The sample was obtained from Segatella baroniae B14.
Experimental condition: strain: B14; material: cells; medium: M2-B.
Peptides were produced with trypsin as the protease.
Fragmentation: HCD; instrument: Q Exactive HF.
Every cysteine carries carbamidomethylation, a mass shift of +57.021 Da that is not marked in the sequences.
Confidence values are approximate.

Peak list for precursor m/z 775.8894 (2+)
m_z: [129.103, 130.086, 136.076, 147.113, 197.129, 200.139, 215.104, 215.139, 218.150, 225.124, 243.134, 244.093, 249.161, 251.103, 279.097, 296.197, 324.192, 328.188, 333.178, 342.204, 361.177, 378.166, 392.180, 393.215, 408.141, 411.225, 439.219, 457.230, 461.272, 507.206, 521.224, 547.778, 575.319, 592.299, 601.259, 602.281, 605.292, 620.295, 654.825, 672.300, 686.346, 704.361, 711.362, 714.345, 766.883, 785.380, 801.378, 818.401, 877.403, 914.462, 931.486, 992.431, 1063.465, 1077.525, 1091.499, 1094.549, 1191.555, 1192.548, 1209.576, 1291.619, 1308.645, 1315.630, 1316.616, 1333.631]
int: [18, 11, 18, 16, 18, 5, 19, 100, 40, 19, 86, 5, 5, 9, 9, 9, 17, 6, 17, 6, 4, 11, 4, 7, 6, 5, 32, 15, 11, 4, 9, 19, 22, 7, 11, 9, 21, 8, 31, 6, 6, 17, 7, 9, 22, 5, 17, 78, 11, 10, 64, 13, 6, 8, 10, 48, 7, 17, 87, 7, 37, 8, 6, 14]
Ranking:
1. ELVDYLNENKDAK - almost certain
Chemical formula: C67H107N17O25 | Bonds covered: 12 of 12 | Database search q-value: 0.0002 | Protein: Major outer membrane protein OmpA (PBR_1963, D8DWD3) | Order taken from the database: none
Ions assigned: y1-H2O 129.10, y1-NH3 130.09, Y immonium 136.08, y1 147.11, y2-H2O 200.14, internal VD 215.10, a2 215.14, y2 218.15, b2-H2O 225.12, b2 243.13, internal NE 244.09, internal DY-CO 251.10, internal DY 279.10, b3-H2O 324.19, internal LVD 328.19, y3 333.18, b3 342.20, internal VDY 378.17, internal DYL 392.18, b4-H2O 439.22, b4 457.23, y4 461.27, y9++ 547.78, y5 575.32, a5 592.30, b5-H2O 602.28, y10++ 605.29, b5 620.30, y11++ 654.83, y6-H2O 686.35, y6 704.36, y12++ 711.36, prec-H2O++ 766.88, y7-NH3 801.38, y7 818.40, y8-NH3 914.46, y8 931.49, y9-NH3 1077.53, y9 1094.55, y10-H2O 1191.56, y10-NH3 1192.55, y10 1209.58, y11-NH3 1291.62, y11 1308.65, b11-H2O 1315.63, b11 1333.63